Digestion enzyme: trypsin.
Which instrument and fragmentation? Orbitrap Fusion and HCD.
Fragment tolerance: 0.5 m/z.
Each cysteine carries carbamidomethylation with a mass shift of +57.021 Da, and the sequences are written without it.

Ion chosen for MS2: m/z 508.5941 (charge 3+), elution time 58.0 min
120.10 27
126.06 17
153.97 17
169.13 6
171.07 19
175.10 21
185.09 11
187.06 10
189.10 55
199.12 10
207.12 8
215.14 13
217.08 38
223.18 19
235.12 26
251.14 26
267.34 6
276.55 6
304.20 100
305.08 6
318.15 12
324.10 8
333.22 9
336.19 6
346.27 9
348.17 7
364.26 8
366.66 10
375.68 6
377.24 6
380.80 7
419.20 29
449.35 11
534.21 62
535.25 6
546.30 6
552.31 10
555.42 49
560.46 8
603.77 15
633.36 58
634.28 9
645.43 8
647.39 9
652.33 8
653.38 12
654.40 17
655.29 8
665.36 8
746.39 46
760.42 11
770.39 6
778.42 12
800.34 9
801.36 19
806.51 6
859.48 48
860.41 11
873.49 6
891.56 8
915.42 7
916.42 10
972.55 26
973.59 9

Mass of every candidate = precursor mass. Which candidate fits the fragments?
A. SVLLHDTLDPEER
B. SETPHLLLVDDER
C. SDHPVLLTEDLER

Answer: B (SETPHLLLVDDER). The counts of b and y ions that match are 9 for A, 20 for B and 2 for C.

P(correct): 0.99
Fragment annotation:
mz,ion
175.10,y1
304.20,y2
419.20,y3
534.21,y4
633.36,y5
746.39,y6
859.48,y7
972.55,y8
555.42,y9++
603.77,y10++
654.40,y11++
217.08,b2
318.15,b3
552.31,b5
276.55,b5++
665.36,b6
333.22,b6++
778.42,b7
891.56,b8
546.30,y9-H2O++
645.43,y11-H2O++
199.12,b2-H2O
324.10,b6-H2O++
760.42,b7-H2O
380.80,b7-H2O++
873.49,b8-H2O
189.10,a2
535.25,y4 isotope
634.28,y5 isotope
860.41,y7 isotope
973.59,y8 isotope